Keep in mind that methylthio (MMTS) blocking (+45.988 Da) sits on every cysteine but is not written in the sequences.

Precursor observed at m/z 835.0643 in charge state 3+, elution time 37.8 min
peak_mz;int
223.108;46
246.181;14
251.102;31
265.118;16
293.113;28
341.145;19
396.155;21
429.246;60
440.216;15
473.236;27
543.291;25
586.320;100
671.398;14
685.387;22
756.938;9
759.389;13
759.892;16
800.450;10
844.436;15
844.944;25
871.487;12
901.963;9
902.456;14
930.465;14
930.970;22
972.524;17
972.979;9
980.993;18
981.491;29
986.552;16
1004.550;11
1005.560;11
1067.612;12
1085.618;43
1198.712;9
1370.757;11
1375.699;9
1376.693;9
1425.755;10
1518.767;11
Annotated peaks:
429.246 → y4
543.291 → y5 +N
671.398 → y6 +K
1004.550 → y9 +GYL
1376.693 → y12 +N[Deamidated]EQ
1518.767 → y14 +AA
759.892 → y14^2+
844.944 → y16^2+ +GI
901.963 → y17^2+ +N
930.465 → y18^2+ +G
980.993 → y19^2+ +T
251.102 → b2 +YS
396.155 → b3-H2O
223.108 → a2
930.970 → y18^2+ M+1
981.491 → y19^2+ M+1
1005.560 → y9 M+1
Suggested sequence: YSYETGNGIAAN[Deamidated]EQGYLKNPGQK 60% / YSYETGN[Deamidated]GIAANEQGYLKNPGQK 25%
The doubt is over which residue is modified.
Protein match: Endocuticle structural glycoprotein SgAbd-2-like (LOC103508942, A0A1S3D0P3) | Residues: 49-71 | Organism: Diaphorina citri | Observed mass: 2502.171 Da

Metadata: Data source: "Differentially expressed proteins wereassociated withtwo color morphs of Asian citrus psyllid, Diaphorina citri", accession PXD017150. The sample derives from Diaphorina citri. Digestion of the proteins employed trypsin. Analysis was carried out on Q Exactive.